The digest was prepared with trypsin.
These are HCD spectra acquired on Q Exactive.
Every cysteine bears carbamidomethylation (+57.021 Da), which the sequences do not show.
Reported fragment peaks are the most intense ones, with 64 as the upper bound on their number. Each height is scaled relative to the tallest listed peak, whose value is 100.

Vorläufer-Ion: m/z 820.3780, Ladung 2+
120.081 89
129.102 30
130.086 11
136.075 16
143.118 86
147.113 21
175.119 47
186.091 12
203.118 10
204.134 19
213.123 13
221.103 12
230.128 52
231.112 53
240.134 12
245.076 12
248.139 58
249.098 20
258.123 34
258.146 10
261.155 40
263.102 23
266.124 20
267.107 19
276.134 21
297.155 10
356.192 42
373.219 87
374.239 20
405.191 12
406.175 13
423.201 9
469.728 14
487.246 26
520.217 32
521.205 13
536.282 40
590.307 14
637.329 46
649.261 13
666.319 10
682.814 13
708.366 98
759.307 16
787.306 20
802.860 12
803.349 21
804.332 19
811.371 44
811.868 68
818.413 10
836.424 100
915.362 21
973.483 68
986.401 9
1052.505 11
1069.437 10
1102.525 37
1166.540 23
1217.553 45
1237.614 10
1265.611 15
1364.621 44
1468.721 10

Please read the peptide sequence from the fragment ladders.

Precursor neutral mass is 1638.741 Da (m/z 820.3780, charge state 2+).

y series, read from the C-terminus, starting from water plus a proton (19.018):
y1 175.119: +156.101 = R
y3 373.219: +198.100 = a gap that could be P + T
y4 536.282: +163.063 = Y
y5 637.329: +101.047 = T
y6 708.366: +71.037 = A
y7 836.424: +128.058 = Q
y8 973.483: +137.059 = H
y9 1102.525: +129.042 = E
y10 1217.553: +115.028 = D
y11 1364.621: +147.068 = F
Last y ion to MH+: 275.13 = a gap that could be F + Q, or K + M(+15.99)

b series, N-terminal residue first, counted from a proton (1.007):
b2 276.134: +275.127 = a gap that could be F + Q, or K + M(+15.99)
b3 423.201: +147.067 = F
b ion 804.332: +381.131 = a stretch that the mass alone does not identify

The steps fix {275.127}FDEHQATY{198.100}R, where a mass stands for residues that they leave open.

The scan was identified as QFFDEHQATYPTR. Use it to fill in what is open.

275.127: QF, 275.127 by calculation
198.100: PT, 198.100 by calculation
Whole peptide: calculated 1638.743 Da, measured 1638.741.

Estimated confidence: 99%
Peak assignments:
120.081 immonium F
136.075 immonium Y
175.119 y1
245.076 internal DE
248.139 a2
249.098 internal EH-H2O
258.123 b2-H2O
263.102 internal FD
266.124 internal HQ
267.107 internal EH
276.134 b2
356.192 y3-NH3
373.219 y3
405.191 b3-H2O
406.175 b3-NH3
423.201 b3
487.246 y8++
520.217 b4-H2O
521.205 b4-NH3
536.282 y4
637.329 y5
649.261 b5-H2O
682.814 y11++
708.366 y6
787.306 b6-NH3
804.332 b6
811.371 precursor-H2O++
811.868 precursor-NH3++
818.413 y7-H2O
836.424 y7
915.362 b7-NH3
973.483 y8
986.401 b8-NH3
1102.525 y9
1217.553 y10
1364.621 y11